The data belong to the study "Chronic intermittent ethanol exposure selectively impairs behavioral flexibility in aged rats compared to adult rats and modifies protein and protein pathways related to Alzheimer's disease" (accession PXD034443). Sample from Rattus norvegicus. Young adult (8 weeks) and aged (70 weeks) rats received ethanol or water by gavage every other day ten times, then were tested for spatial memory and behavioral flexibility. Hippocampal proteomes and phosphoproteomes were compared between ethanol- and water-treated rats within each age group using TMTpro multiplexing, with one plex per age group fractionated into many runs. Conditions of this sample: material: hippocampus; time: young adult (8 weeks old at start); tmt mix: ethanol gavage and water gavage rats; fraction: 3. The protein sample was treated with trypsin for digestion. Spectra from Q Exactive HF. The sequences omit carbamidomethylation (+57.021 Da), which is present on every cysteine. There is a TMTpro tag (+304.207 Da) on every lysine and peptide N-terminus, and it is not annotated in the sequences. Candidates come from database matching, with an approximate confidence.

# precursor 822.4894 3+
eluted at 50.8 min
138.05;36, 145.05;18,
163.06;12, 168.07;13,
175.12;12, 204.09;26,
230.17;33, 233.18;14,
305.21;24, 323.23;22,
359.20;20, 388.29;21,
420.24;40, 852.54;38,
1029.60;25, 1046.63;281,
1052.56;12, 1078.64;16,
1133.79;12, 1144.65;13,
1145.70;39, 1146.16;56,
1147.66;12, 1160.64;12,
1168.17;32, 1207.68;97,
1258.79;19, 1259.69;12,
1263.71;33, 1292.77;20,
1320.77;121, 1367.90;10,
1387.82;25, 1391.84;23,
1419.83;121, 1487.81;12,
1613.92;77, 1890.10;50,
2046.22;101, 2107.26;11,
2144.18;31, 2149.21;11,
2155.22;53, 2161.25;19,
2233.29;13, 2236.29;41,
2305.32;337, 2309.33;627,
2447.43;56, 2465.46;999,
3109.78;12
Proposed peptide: DKPEEIVPASKPSR
Probability: 0.99
Modifications: only the fixed ones
Calculated monoisotopic mass: 2464.4471 Da
Source protein: SH3 and multiple ankyrin repeat domains protein 2 (Shank2, Q9QX74)
Protein positions: 396-409
Protein's organism: Rattus norvegicus
Precursor neutral mass: 2464.446 Da
Residues the ladder does not order: P3-E4, P8-K11, P12-S13
Marked peaks: y1 +R (175.12), y3 +PS (359.20), y7 (1046.63), y8 +V (1145.70), y9 +I (1258.79), y10 +E (1387.82), y12 +PE (1613.92), y13 +K (2046.22), b1 +D (420.24), b2 +K (852.54), b4 +PE (1078.64), b5 +E (1207.68), b6 +I (1320.77), b7 +V (1419.83), b11 (2107.26), y7-NH3 (1029.60), a6 (1292.77), a7 (1391.84), p (2465.46), tag ion (305.21)